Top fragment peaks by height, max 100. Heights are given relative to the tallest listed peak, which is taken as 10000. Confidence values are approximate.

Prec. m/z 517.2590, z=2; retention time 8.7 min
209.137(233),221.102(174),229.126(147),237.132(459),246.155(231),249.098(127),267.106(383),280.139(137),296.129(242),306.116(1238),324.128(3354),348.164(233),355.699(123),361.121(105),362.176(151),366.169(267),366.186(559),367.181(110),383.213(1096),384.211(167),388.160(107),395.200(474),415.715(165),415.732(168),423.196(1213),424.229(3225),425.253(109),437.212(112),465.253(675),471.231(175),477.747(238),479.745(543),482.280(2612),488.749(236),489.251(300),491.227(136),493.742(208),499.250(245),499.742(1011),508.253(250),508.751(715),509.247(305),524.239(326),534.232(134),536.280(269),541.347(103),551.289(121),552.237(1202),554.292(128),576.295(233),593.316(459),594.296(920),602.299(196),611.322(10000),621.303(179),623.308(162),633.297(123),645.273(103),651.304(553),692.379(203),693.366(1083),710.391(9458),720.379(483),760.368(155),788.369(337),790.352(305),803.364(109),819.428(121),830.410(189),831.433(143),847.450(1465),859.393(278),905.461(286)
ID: GEHVEVHAR, 99%
PTMs: none | Formula: C43H68N16O14 | Precursor error: -6.4 ppm | Matched intensity: 84% | Bond coverage: 8 of 8 | From protein: Heat shock protein beta-6 (HSPB6, O14558) | Location: 94-102 | Taxon: Homo sapiens | Stretches of unproven order: none
Identified fragments:
m/z 611.32: y5
m/z 710.39: y6
m/z 324.13: b3
m/z 424.23: y7 2+
m/z 482.28: y4
m/z 847.45: y7
m/z 306.12: b3-H2O
m/z 423.20: b4
m/z 552.24: b5
m/z 383.21: y3
m/z 693.37: y6-NH3
m/z 594.30: y5-NH3
m/z 465.25: y4-NH3
m/z 366.19: y3-NH3
m/z 651.30: b6
m/z 479.75: y8-H2O 2+
m/z 395.20: a4
m/z 237.13: internal-HV
m/z 593.32: y5-H2O
m/z 267.11: internal-EH
m/z 788.37: b7
m/z 859.39: b8
m/z 508.25: p-H2O 2+
m/z 488.75: y8 2+
m/z 209.14: internal-HV-CO
m/z 246.16: y2
m/z 692.38: y6-H2O
m/z 415.72: y7-NH3 2+
m/z 623.31: a6
m/z 760.37: a7
m/z 229.13: y2-NH3
m/z 534.23: b5-H2O
m/z 249.10: internal-EH-H2O
m/z 633.30: b6-H2O
m/z 355.70: y6 2+
m/z 437.21: internal-EVHA

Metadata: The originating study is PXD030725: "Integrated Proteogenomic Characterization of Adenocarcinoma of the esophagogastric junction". The sample comes from Homo sapiens. Conditions of this sample: material: esophagogastric junction tissue. Proteolytic enzyme: trypsin. Which instrument? autoflex.